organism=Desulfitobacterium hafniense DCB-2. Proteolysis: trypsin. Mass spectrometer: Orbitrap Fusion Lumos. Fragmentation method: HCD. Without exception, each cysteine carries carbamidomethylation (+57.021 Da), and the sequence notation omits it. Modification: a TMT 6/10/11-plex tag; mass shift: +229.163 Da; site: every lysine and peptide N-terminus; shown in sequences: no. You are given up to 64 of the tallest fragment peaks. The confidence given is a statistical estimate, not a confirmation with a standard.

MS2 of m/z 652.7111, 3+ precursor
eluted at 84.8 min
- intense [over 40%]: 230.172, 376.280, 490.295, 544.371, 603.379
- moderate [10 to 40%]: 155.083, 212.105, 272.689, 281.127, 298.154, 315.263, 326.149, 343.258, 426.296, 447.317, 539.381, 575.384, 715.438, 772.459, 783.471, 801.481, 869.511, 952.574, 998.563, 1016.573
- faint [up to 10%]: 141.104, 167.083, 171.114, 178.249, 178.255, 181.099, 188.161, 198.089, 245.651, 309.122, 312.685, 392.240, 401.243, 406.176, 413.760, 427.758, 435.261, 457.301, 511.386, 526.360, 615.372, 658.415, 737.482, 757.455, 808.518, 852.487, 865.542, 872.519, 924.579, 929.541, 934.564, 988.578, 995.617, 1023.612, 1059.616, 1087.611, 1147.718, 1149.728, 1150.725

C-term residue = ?
K, lysine.

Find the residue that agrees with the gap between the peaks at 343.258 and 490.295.
That is a gap of 147.037, so it matches methionine (M) with oxidation (residue mass 147.035).

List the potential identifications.
#1 IM(ox)LPTAGSAPGGNPAK (99%)

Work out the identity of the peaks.
m/z 376.280: y1
m/z 447.317: y2
m/z 544.371: y3
m/z 272.689: y3^2+
m/z 658.415: y4
m/z 715.438: y5
m/z 772.459: y6
m/z 869.511: y7
m/z 435.261: y7^2+
m/z 343.258: b1
m/z 490.295: b2
m/z 603.379: b3
m/z 801.481: b5
m/z 872.519: b6
m/z 929.541: b7
m/z 1016.573: b8
m/z 1087.611: b9
m/z 526.360: y3-18
m/z 852.487: y7-17
m/z 426.296: b2-64
m/z 539.381: b3-64
m/z 737.482: b5-64
m/z 783.471: b5-18
m/z 808.518: b6-64
m/z 865.542: b7-64
m/z 952.574: b8-64
m/z 998.563: b8-18
m/z 1023.612: b9-64
m/z 315.263: a1
m/z 575.384: a3
m/z 988.578: a8
m/z 1059.616: a9
m/z 155.083: int(PG)
m/z 212.105: int(NP)
m/z 326.149: int(PGGN)
m/z 230.172: whole tag

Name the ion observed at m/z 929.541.
m/z 929.541 corresponds to b7, i.e. the first 7 residues (IMLPTAG), charge 1+.